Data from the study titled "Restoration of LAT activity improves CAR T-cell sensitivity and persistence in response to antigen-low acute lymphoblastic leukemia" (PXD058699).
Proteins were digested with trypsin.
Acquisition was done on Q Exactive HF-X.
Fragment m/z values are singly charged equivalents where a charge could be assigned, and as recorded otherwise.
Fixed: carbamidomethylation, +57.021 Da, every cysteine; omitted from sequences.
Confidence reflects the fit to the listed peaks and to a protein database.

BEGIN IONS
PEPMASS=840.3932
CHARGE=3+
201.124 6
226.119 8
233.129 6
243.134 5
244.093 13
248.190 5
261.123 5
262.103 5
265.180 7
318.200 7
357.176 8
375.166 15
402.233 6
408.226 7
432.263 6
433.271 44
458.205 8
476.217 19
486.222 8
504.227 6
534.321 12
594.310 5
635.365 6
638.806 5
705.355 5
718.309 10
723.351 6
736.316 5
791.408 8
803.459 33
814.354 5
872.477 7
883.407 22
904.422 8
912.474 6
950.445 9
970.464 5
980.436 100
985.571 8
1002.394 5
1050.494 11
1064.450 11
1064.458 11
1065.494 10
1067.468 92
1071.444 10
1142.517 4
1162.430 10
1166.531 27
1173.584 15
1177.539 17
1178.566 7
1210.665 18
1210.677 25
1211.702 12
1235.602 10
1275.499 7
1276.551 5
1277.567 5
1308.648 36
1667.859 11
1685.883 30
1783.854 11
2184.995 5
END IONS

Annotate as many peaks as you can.
- y2, 265.180
- y4, 433.271
- y5, 534.321
- y6, 635.365
- y8, 803.459
- y8 2+, 402.233
- y9, 970.464
- y12, 1308.648
- y13 2+, 705.355
- y16, 1783.854
- b3, 262.103
- b5, 504.227
- b7, 736.316
- y9-H3PO4, 872.477
- y10-H3PO4, 985.571
- y12-H3PO4, 1210.677
- y16-H3PO4, 1685.883
- b3-H2O, 244.093
- b4-H2O, 357.176
- b5-H2O, 486.222
- b7-H2O, 718.309
- int PYN, 375.166
- int TPYN, 476.217

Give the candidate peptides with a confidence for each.
SSSLEMTPYNTPQLS(ph)PATTPANK(+4)
Reliability: very strong, 99%

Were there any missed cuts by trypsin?
No site was missed.

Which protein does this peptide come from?
GTPase-activating protein and VPS9 domain-containing protein 1 (GAPVD1, Q14C86), residues 452 to 474.